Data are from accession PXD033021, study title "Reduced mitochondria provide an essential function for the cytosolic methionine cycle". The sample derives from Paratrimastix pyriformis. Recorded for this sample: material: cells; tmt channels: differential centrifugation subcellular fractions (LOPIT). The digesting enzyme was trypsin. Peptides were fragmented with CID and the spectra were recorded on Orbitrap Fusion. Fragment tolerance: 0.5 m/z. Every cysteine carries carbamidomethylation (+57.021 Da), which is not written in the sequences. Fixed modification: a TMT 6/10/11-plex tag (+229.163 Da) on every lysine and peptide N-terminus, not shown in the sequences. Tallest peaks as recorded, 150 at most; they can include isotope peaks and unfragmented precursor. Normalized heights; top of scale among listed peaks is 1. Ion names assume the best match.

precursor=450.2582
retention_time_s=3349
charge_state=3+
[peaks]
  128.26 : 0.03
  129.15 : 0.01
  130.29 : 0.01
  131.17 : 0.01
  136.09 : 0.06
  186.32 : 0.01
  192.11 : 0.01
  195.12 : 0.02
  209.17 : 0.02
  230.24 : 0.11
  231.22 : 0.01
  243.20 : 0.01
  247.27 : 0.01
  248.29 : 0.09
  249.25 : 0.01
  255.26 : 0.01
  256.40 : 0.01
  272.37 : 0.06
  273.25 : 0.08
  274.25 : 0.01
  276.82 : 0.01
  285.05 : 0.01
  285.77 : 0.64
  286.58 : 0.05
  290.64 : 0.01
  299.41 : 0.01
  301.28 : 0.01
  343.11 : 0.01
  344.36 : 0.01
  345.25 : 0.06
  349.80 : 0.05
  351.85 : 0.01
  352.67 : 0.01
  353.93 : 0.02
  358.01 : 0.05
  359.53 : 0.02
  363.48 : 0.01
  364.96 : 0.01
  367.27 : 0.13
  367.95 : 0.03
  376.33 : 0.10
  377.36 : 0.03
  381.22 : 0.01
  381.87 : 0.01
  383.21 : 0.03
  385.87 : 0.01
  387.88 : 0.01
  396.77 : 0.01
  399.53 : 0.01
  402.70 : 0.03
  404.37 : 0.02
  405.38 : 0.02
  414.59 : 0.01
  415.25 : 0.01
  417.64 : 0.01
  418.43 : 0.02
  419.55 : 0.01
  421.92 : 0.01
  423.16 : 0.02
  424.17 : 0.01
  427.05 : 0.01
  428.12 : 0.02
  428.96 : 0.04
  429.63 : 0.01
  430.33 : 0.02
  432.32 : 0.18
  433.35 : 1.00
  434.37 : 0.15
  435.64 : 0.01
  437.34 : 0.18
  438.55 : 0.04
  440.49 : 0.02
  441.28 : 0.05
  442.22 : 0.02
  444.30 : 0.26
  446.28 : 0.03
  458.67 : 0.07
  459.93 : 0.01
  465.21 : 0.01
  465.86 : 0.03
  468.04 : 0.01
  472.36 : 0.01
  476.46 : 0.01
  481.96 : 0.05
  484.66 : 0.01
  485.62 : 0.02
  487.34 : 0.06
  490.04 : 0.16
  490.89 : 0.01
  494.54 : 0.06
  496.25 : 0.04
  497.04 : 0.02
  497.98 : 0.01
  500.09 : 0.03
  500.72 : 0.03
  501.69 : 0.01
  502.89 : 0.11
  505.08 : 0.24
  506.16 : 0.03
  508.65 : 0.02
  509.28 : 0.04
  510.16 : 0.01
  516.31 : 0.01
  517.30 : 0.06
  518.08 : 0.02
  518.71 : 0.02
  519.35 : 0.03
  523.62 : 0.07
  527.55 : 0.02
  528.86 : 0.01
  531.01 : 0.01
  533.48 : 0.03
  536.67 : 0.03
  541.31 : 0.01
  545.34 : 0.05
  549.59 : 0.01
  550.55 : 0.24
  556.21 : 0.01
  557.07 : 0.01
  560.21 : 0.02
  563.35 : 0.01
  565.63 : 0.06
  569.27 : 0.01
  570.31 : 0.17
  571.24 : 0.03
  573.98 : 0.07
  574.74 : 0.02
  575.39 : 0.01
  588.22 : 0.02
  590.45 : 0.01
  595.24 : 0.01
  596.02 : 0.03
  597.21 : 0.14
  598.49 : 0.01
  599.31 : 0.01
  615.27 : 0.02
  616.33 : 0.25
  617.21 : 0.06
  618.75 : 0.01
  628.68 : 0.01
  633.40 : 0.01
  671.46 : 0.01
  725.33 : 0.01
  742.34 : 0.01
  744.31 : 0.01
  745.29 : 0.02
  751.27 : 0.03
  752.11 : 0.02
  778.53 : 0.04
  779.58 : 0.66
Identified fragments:
- 433.35: y2
- 779.58: b5
- 285.77: y3^2
- 444.30: prec-H2O^3
- 616.33: b4
- 437.34: y6-H2O^2
- 570.31: y3
- 434.37: y2 13C
- 367.27: y4^2
- 502.89: y7^2
- 376.33: y1
- 617.21: b4 13C
- 136.09: Y immonium
- 345.25: b1
- 545.34: b3
- 571.24: y3 13C
- 377.36: y1 13C
Call: DLSAYHGK, 0.99
Modifications: only the fixed ones; Chemical formula: C55[13C]8H99N13[15N]2O17; Backbone bonds with an ion: 6 of 7; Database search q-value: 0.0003; Protein's organism: Paratrimastix pyriformis; Measured neutral mass: 1347.753 Da; Order taken from the database: L2-S3